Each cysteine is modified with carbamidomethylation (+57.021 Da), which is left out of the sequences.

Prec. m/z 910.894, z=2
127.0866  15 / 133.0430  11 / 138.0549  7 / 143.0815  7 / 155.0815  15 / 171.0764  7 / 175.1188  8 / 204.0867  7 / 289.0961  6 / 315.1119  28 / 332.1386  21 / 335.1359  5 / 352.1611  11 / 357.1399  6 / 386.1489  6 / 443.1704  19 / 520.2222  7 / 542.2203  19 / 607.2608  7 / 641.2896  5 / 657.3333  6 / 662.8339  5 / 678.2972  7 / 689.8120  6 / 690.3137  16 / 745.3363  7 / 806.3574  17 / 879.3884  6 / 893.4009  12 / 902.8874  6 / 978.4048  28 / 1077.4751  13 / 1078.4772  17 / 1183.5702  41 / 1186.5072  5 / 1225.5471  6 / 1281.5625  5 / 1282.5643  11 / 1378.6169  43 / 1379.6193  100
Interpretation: GPCQPGFVGDQASGCQR (0.99)
Modifications: only the fixed ones; Bond coverage: 10 of 16; Precursor neutral mass: 1819.773 Da; Order taken from the database: G1-P2, G6-F7, G9-D10, S13-Q16
What each peak is:
127.0866: a2
133.0430: immonium C(cam)
155.0815: b2
175.1188: y1
289.0961: internal-CQ
315.1119: b3
386.1489: internal-PCQ
443.1704: b4
607.2608: y5
641.2896: y12++
678.2972: y6
689.8120: y13++
806.3574: y7
978.4048: y9
1077.4751: y10
1078.4772: y10 13C
1281.5625: y12
1378.6169: y13

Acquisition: The biological source of the sample is Homo sapiens. Spatial proteomics of human lumbar intervertebral discs from a young and an aged cadaver, sampling 11 locations (outer and inner annulus fibrosus, nucleus pulposus and transition zone) across three disc levels to build a reference proteome and describe age-related changes. Recorded for this sample: material: intervertebral disc; extract: 4M guanidine hydrochloride extract, tryptic peptides; fraction: high pH reversed-phase fraction 2. The sample was digested using trypsin. The spectra come from Orbitrap Fusion Lumos, and fragmentation was by HCD.